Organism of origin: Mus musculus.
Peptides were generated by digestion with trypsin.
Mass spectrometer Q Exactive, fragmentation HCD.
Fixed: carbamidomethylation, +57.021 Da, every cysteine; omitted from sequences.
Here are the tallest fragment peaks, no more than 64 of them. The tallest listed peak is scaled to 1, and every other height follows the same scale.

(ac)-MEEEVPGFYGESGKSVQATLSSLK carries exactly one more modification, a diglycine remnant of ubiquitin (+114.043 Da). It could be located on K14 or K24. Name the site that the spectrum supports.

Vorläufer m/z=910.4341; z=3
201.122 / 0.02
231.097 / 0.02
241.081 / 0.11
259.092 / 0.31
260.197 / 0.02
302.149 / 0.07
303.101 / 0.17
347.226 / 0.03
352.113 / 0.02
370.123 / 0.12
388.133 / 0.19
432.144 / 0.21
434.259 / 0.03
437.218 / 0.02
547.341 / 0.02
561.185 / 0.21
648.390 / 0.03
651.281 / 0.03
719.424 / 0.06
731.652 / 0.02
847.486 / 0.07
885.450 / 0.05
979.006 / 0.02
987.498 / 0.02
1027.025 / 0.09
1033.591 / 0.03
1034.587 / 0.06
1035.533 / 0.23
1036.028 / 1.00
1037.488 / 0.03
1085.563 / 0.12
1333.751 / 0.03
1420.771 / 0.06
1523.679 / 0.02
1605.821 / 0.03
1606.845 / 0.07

The signal assigned to y6 at 648.390, y7 at 719.424 and y8 at 847.486 is compatible with K14 and not with K24. The modification resides on K14; written in full, (ac)-MEEEVPGFYGESGK(gg)SVQATLSSLK.

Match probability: 99%
Fragment ions:
- y2, 260.197
- internal PGF, 302.149
- b2, 303.101
- y3, 347.226
- internal EEE-H2O, 370.123
- internal EEE, 388.133
- b3, 432.144
- y4, 434.259
- y5, 547.341
- b4, 561.185
- y6, 648.390
- y7, 719.424
- y8, 847.486
- y19-NH3²⁺, 1027.025
- y10, 1033.591
- y19²⁺, 1035.533
- y15, 1605.821